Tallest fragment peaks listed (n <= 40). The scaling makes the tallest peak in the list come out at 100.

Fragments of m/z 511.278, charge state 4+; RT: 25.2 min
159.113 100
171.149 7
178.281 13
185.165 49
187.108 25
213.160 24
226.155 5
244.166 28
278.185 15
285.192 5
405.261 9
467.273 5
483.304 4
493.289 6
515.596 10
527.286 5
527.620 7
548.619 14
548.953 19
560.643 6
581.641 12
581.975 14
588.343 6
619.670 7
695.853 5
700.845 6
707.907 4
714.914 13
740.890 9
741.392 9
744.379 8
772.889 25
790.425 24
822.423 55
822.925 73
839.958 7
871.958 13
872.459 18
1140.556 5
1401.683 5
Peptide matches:
1. SVIVVGPHLKM(+15.99)YQC(+57.02)GLPK, good
Formula: C92H152N24O24S2; Monoisotopic mass: 2041.0853 Da; Share of listed intensity explained: 82%; Order taken from the database: S1-V2, H8-L9, K10-L16, P17-K18
Peaks accounted for: {"159.113": "a2", "185.165": "internal VI-CO", "187.108": "b2", "213.160": "internal VI", "226.155": "y2-H2O", "244.166": "y2", "515.596": "y13+++", "548.619": "y14+++", "548.953": "y14+++ M+1", "581.641": "y15+++", "581.975": "y15+++ M+1", "695.853": "y11++", "740.890": "y13-CH4SO++", "741.392": "y13-CH4SO++ M+1", "744.379": "y12++", "772.889": "y13++", "790.425": "y14-CH4SO++", "822.423": "y14++", "822.925": "y14++ M+1", "839.958": "y15-CH4SO++", "871.958": "y15++", "872.459": "y15++ M+1", "1140.556": "y9"}

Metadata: Recorded for this sample: organism: Bacillus subtilis; material: purified RNA polymerase complex; genotype: RNAP from helD and rpoE (delta) deletion strain; treatment: none (RNAP alone); extract: SEC-enriched crosslinked peptides; fraction: SEC fraction 7. Proteolysis: trypsin. Mass spectrometer: Orbitrap Fusion Lumos.